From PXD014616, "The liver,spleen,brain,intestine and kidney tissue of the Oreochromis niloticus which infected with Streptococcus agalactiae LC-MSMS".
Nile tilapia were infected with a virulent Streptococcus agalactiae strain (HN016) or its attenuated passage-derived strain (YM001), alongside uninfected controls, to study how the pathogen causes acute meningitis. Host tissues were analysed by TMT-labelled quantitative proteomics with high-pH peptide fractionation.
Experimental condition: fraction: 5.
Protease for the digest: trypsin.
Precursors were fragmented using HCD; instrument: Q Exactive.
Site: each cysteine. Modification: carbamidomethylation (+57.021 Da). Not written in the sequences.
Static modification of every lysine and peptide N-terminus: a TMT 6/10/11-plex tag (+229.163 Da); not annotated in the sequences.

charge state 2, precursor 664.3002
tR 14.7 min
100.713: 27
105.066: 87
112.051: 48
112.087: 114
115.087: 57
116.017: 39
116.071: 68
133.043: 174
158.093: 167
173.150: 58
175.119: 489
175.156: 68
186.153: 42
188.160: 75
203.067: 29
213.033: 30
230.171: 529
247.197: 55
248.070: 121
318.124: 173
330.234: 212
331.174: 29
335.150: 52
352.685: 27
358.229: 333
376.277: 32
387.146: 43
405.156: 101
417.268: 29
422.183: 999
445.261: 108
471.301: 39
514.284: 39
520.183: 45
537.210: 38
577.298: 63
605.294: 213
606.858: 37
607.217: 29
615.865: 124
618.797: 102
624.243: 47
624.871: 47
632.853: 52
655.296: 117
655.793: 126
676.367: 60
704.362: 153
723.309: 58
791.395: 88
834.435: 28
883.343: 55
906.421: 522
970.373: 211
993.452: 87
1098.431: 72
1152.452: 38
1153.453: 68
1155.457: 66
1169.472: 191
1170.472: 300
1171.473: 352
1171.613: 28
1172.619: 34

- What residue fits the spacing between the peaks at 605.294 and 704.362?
  The residue mass of valine (V) is 99.068, which matches the gap of 99.068.

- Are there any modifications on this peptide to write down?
  Nope.

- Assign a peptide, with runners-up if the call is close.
  QSCVSDSCR (very strong)

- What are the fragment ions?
    422.183 y3
  230.171 whole tag
  906.421 b6
  175.119 y1
  358.229 b1
  605.294 b3
  330.234 a1
  970.373 y8
  133.043 immonium C(cam)
  318.124 y2-17
  158.093 y1-17
  704.362 b4
  655.793 precursor-17^2
  248.070 internal SC
  655.296 precursor-18^2
  112.087 immonium R-17
  445.261 b2
  405.156 y3-17
  791.395 b5
  993.452 b7
  577.298 a3
  676.367 a4
  723.309 y6
  883.343 y7
  335.150 y2
  624.243 y5
  520.183 y4-17
  537.210 y4
  203.067 internal SD
  417.268 a2
  607.217 y5-17

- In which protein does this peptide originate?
  N-acetylglucosamine-6-sulfatase (gnsb, A0A669DMU6), residues 449 to 457.